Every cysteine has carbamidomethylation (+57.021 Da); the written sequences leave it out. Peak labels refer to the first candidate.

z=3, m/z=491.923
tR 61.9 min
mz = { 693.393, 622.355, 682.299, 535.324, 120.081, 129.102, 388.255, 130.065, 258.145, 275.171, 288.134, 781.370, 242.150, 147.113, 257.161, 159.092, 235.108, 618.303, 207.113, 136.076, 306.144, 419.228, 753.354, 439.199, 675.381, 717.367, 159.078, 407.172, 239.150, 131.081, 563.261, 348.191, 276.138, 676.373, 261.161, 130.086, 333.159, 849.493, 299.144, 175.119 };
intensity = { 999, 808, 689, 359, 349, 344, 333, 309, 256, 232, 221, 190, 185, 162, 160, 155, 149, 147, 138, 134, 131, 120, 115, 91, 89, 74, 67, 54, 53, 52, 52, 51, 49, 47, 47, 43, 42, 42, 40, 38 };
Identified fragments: 147.113: y1 | 275.171: y2 | 388.255: y3 | 535.324: y4 | 622.355: y5 | 693.393: y6 | 276.138: b2 | 439.199: b3 | 682.299: b5 | 781.370: b6 | 129.102: y1-H2O | 130.086: y1-NH3 | 257.161: y2-H2O | 258.145: y2-NH3 | 675.381: y6-H2O | 618.303: b5-CH4SO | 717.367: b6-CH4SO | 131.081: int(AS-CO) | 159.078: int(AS) | 207.113: int(SF-CO) | 235.108: int(SF) | 242.150: int(LQ) | 261.161: int(FL) | 288.134: int(ASF-H2O) | 306.144: int(ASF) | 348.191: int(SFL) | 407.172: int(YWG) | 419.228: int(ASFL) | 120.081: F immonium | 136.076: Y immonium | 159.092: W immonium
Candidates, best first:
1) M(ox)KYWGVASFLQK (almost certain)
Elemental formula: C70H104N16O17S
Explained intensity: 90%
Cleavages seen: 9 of 11
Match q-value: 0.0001
From protein: Retinol-binding protein 4 (RBP4, P02753)
Location: 106-117
Protein's organism: Homo sapiens
Neutral mass: 1472.747 Da

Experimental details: Sample source (organism): Homo sapiens. Plasma proteomics of biologic-naive axial spondyloarthritis patients before and during treatment with the TNF inhibitor adalimumab, sampled at baseline, day 3-5, week 2 and week 14. Patients were classified as responders or non-responders by ASAS20 at week 14 to find markers of treatment effect and response. Conditions of this sample: material: depleted plasma; treatment: adalimumab; clinical group: axial spondyloarthritis, non-responder. Digestion protease: trypsin. MS used: Q Exactive HF.